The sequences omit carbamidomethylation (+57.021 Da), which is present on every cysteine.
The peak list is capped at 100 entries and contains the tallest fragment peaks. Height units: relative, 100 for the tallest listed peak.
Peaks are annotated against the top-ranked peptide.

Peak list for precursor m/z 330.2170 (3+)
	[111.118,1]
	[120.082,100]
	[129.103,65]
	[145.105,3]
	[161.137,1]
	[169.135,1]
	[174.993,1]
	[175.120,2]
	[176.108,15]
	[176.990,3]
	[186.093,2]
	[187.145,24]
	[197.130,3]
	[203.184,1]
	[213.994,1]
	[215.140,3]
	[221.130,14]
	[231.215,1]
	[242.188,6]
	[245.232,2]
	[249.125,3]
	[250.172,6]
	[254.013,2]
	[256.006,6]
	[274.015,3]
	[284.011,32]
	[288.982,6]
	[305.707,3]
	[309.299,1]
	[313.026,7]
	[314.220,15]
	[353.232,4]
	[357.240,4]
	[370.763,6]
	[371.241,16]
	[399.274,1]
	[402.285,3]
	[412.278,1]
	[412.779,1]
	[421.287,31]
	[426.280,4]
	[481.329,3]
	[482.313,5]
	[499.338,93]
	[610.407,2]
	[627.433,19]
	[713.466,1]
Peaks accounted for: immonium F 120.082 | y1-H2O+ 129.103 | int. PV-CO 169.135 | int. TL-CO 187.145 | int. PV 197.130 | int. TL 215.140 | a2+ 221.130 | int. LK 242.188 | b2+ 249.125 | y4++ 250.172 | y5-NH3++ 305.707 | y5++ 314.220 | int. PVR 353.232 | y6++ 370.763 | y3+ 402.285 | y7-H2O++ 412.278 | y7++ 421.287 | y4-H2O+ 481.329 | y4-NH3+ 482.313 | y4+ 499.338 | y5-NH3+ 610.407 | y5+ 627.433
Plausible peptides:
1. FTLKPVRK 99%
Molecular formula: C47H81N13O10
Explained intensity: 78%
Backbone bonds with an ion: 5 of 7
Observed mass: 987.629 Da
Stretches of unproven order: V6-K8

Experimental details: In terms of species, the sample is from Homo sapiens. The technique used to fragment the peptides was HCD.